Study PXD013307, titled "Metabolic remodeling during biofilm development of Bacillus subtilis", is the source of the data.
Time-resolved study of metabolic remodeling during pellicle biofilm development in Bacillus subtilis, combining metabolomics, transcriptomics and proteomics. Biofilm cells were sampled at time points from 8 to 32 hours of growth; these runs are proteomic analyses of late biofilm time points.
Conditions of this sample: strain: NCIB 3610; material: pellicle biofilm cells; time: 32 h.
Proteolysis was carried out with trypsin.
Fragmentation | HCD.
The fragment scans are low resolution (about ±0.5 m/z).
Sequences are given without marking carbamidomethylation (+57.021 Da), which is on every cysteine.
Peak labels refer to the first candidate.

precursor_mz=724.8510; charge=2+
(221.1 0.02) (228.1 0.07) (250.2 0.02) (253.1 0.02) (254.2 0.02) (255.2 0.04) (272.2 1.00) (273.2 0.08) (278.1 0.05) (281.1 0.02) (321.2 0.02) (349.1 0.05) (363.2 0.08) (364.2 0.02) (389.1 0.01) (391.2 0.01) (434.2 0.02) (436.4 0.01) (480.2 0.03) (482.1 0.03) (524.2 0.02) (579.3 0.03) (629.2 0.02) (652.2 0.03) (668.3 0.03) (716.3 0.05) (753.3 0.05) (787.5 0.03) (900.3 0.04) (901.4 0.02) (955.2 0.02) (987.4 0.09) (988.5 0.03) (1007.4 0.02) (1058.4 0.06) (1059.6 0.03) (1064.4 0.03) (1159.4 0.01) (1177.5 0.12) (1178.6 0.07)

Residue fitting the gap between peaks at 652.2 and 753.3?
Peak-to-peak difference 101.1; matches threonine (T), residue mass 101.0.

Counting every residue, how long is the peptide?
The peptide is 13 residues long.

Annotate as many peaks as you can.
272.2 [y2 +PR], 524.2 [y4 +HD], 652.2 [y5 +Q], 753.3 [y6 +T], 900.3 [y7 +F], 987.4 [y8 +S], 1058.4 [y9 +A], 228.1 [b3 +IGG], 1177.5 [b11], 254.2 [y2-H2O], 255.2 [y2-NH3], 1159.4 [b11-H2O], 363.2 [a4], 901.4 [y7 13C], 988.5 [y8 13C], 1059.6 [y9 13C], 1178.6 [b11 13C]

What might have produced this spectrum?
IGGYASFTQHDPR [near certain, 99%]

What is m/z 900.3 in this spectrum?
m/z 900.3 = y7; the last 7 residues (FTQHDPR), charge 1+.